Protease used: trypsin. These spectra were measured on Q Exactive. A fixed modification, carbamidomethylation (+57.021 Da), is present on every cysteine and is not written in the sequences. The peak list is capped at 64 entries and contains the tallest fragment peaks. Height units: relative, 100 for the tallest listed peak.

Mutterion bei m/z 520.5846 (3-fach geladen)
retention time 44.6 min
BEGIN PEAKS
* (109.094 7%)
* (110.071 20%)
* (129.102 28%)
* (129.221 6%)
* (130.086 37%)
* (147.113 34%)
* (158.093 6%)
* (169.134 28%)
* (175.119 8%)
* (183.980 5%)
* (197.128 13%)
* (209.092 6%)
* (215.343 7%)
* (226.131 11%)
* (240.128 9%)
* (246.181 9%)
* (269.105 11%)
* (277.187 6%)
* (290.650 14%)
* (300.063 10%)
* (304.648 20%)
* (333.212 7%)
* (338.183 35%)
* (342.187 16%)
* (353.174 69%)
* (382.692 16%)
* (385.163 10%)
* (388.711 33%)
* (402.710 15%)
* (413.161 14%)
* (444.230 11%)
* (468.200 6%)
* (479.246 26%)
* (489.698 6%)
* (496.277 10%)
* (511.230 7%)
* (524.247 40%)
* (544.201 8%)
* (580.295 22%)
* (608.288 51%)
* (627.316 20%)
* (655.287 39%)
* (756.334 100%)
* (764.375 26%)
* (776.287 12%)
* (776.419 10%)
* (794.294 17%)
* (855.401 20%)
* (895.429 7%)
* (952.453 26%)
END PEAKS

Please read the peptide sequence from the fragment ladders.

The precursor, m/z 520.5846 with charge state 3+, has neutral mass 1558.732 Da.

From a start of water plus a proton (19.018), the y ions read from the C-terminal end:
y1 175.119: +156.101 = R
y2 338.183: +163.064 = Y
y 524.247: +186.064 = perhaps W, or A + D, or E + G (order unknown)
y 655.287: +131.040 = M
y 756.334: +101.047 = T
y 855.401: +99.067 = V
y 952.453: +97.052 = P
Interval from the last y ion to the full peptide (MH+): 607.29 = residues left unassigned

b ladder from the N-terminus, baseline proton = 1.007:
b 342.187: +341.180 = residues left unassigned
b 479.246: +137.059 = H
b 608.288: +129.042 = E

What the steps support is [341.180]HEPVTM[186.064]YR; they leave the rest open.

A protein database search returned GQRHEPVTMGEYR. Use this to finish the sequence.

Gap 341.180 -> GQR (341.181)
Gap 186.064 -> GE (186.064)
The whole peptide comes to 1558.731 Da, against 1558.732 measured.

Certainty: 99%
Labelled peaks:
mz,ion
110.07,imm H
158.09,a2
169.13,internal PV-CO
175.12,y1
197.13,internal PV
240.13,b4++
304.65,b5++
338.18,y2
342.19,b3
353.17,b6++
402.71,b7++
444.23,b8-H2O++
479.25,b4
524.25,y4
580.30,a5
608.29,b5
655.29,y5
756.33,y6
855.40,y7
952.45,y8